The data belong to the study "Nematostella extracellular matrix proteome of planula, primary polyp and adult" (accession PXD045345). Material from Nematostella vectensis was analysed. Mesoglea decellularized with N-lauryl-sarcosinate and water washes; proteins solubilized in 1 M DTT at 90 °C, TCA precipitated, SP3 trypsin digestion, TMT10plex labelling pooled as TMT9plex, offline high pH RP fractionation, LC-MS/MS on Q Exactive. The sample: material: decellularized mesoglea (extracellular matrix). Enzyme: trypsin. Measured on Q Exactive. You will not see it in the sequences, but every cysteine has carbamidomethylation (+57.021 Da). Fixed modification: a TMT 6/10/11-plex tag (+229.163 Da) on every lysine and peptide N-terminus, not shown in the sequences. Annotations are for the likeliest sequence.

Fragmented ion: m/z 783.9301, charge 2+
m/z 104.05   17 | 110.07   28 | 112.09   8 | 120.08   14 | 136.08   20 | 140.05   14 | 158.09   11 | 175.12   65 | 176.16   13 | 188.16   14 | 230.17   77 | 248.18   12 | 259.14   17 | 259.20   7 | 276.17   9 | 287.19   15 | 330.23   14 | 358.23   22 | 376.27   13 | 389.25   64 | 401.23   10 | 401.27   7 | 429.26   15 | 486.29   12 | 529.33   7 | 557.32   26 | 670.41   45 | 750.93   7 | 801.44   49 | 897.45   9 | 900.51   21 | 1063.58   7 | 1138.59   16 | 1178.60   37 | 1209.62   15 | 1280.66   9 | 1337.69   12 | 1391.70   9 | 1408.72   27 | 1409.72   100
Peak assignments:
mz,ion
175.12,y1
276.17,y2
389.25,y3
897.45,y7
1138.59,y10
1209.62,y11
1280.66,y12
287.19,b1
358.23,b2
429.26,b3
486.29,b4
557.32,b5
670.41,b6
801.44,b7
900.51,b8
1063.58,b9
1178.60,b10
158.09,y1-NH3
259.14,y2-NH3
259.20,a1
330.23,a2
401.27,a3
529.33,a5
104.05,imm(M)
112.09,imm(R-NH3)
136.08,imm(Y)
230.17,cleaved tag
Ranked matches:
- GAAGALMVYDITR (confidence 0.99)
Modified residues: only the fixed ones
Molecular formula: C66[13C]4H116N17[15N]O20S
Theoretical neutral mass: 1565.8439 Da
Precursor mass error: +1.1 ppm
Share of listed intensity explained: 69%
Bond coverage: 12 of 12
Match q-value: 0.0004
Source protein: Ras-related protein Rab-14 (NEMVEDRAFT_v1g164354, A7RZ04)
Position in protein: 84-96
Measured neutral mass: 1565.846 Da
Order not shown by the fragments: none